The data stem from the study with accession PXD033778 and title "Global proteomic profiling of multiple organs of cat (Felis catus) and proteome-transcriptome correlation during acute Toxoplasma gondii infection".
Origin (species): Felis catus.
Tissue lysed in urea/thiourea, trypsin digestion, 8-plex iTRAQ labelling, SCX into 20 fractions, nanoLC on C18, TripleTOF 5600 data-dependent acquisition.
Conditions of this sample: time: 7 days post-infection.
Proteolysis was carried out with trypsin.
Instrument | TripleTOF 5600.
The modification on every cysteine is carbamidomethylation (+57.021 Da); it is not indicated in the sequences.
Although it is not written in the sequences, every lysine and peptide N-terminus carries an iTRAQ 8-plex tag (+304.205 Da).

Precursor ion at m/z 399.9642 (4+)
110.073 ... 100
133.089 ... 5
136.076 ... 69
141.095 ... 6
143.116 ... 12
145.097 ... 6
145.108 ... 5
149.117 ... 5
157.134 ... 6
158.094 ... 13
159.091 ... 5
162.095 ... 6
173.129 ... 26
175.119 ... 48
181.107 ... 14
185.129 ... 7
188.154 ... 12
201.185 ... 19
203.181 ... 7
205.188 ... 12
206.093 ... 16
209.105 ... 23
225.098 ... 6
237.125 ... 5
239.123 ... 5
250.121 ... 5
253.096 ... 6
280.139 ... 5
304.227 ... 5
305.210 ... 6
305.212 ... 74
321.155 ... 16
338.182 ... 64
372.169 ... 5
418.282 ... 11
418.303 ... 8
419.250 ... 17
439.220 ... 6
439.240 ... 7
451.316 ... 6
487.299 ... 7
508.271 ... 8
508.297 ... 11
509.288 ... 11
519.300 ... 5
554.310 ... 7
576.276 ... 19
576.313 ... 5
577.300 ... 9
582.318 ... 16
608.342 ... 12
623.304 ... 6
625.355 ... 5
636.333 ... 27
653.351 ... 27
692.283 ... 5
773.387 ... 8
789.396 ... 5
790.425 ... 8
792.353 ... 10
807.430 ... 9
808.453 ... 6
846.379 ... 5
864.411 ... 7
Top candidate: NYAHALDGLYR
Probability correct: 99%
Mods: only the fixed ones
Molecular formula: C65[13C]7H109N20[15N]O20
Precursor error: -5.4 ppm
Cleavages seen: 8 of 10
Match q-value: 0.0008
From protein: Large ribosomal subunit protein bL12 oligomerization domain-containing protein (MRPL12, A0ABI7ZN58)
Residues: 269-279
Identified fragments:
| m/z | ion |
|---|---|
| 110.07 | immonium H |
| 136.08 | immonium Y |
| 157.13 | AL-CO internal |
| 158.09 | y1-NH3+ |
| 175.12 | y1+ |
| 181.11 | AH-CO internal |
| 185.13 | AL internal |
| 209.11 | AH internal |
| 280.14 | AHA internal |
| 305.21 | cleaved tag |
| 321.16 | y2-NH3+ |
| 338.18 | y2+ |
| 372.17 | YAH internal |
| 419.25 | b1+ |
| 508.27 | y9++ |
| 508.30 | y4+ |
| 582.32 | b2+ |
| 623.30 | y5+ |
| 625.36 | a3+ |
| 636.33 | b3-NH3+ |
| 653.35 | b3+ |
| 773.39 | b4-NH3+ |
| 790.43 | b4+ |
| 807.43 | y7+ |